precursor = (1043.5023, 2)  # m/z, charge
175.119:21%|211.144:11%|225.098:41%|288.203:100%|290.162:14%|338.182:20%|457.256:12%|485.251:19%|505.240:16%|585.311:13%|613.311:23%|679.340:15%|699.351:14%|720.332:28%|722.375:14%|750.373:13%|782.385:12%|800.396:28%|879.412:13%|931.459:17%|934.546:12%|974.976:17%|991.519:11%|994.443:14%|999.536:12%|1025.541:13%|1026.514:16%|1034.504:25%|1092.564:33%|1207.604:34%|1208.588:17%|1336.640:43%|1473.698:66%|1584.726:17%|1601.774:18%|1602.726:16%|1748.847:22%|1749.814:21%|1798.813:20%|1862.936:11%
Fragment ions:
- 175.119: y1
- 288.203: y2
- 679.340: y5
- 991.519: y8
- 1092.564: y9
- 1207.604: y10
- 1336.640: y11
- 1473.698: y12
- 1601.774: y13
- 1748.847: y14
- 931.459: y15(2+)
- 974.976: y16(2+)
- 225.098: b2
- 338.182: b3
- 485.251: b4
- 613.311: b5
- 750.373: b6
- 879.412: b7
- 994.443: b8
- 1798.813: b15
- 1584.726: y13-17
- 457.256: a4
- 585.311: a5
- 722.375: a6
- 1034.504: precursor-18(2+)
Top hit: HSLFQHEDTAQLFEDIR (prob. 0.99)
PTMs: none
Chemical formula: C92H136N26O30
Mass error: -0.7 ppm
Explained intensity: 73%
Observed mass: 2084.990 Da

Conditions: Sample species: Mustela nigripes. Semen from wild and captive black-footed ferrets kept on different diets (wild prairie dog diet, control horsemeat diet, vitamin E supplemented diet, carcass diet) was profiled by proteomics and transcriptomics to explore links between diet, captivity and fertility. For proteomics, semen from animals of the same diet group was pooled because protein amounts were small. Recorded for this sample: material: semen (pooled by diet group); method: C18 nanoLC 60 min, Orbitrap Exploris 480, data-dependent acquisition. The proteins had been digested by trypsin.